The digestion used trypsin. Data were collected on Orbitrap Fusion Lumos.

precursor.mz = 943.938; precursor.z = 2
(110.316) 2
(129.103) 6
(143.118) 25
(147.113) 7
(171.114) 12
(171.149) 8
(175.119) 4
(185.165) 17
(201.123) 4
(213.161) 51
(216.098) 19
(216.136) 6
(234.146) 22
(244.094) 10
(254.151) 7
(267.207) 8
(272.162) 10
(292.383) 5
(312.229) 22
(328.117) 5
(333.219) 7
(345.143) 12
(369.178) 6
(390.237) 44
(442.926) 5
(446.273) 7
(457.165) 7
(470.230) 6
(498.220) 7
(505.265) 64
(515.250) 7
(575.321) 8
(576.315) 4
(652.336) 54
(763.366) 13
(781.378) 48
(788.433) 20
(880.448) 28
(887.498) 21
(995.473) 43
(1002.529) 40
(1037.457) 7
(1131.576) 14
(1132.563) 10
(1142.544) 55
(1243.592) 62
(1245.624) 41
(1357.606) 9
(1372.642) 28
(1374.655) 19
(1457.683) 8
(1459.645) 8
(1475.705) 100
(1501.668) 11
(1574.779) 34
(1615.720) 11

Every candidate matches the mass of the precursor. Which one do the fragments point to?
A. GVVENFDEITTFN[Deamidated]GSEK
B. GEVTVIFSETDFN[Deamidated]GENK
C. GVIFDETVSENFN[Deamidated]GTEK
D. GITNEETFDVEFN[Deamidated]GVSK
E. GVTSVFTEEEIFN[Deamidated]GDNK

D.

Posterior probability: 0.99
Peak annotations:
129.103: y1-H2O
143.118: a2
147.113: y1
171.114: b2
216.098: int TN
216.136: y2-H2O
234.146: y2
244.094: int NE
254.151: b3-H2O
272.162: b3
333.219: y3
345.143: int TNE
369.178: b4-NH3
390.237: y4
498.220: b5-NH3
505.265: y5
515.250: b5
652.336: y6
763.366: y7-H2O
781.378: y7
880.448: y8
995.473: y9
1142.544: y10
1243.592: y11
1372.642: y12
1501.668: y13
1615.720: y14